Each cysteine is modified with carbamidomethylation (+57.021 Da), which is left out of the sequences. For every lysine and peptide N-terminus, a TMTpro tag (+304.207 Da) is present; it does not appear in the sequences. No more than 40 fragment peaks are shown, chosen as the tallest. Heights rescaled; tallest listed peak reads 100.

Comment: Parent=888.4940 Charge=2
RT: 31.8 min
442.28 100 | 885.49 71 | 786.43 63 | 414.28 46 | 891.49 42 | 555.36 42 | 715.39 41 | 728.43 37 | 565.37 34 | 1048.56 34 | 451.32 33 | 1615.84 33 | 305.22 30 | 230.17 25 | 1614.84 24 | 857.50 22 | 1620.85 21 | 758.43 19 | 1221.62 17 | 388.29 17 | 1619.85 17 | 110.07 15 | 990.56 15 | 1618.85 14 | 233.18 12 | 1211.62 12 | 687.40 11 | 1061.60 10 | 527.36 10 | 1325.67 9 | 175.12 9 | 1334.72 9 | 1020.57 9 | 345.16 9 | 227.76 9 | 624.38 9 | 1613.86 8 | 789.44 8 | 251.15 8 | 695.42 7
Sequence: HLCAVYYNK
Chance of being right: 0.99
Modifications: only the fixed ones
Theoretical neutral mass: 1774.9686 Da
Error: +2.8 ppm
Backbone bonds with an ion: 8 of 8
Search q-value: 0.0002
From protein: Phenylalanine--tRNA ligase beta subunit (FARSB, Q9NSD9)
Protein positions: 496-504
Taxon: Homo sapiens
Residues whose order the peaks leave open: none
Peak identities: 442.28 is b1, 885.49 is b5, 786.43 is b4, 414.28 is a1, 891.49 is y4, 555.36 is b2, 715.39 is b3, 728.43 is y3, 565.37 is y2, 1048.56 is b6, 451.32 is y1, 305.22 is whole tag, 857.50 is a5, 758.43 is a4, 1221.62 is y7, 110.07 is immonium H, 990.56 is y5, 1211.62 is b7, 687.40 is a3, 1061.60 is y6, 527.36 is a2, 1325.67 is b8, 1334.72 is y8, 1020.57 is a6, 345.16 is internal-LCA

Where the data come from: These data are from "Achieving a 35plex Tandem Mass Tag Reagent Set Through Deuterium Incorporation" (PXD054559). The sample derives from Homo sapiens. Sample details: material: cells. The sample was digested using trypsin. Fragmentation = HCD.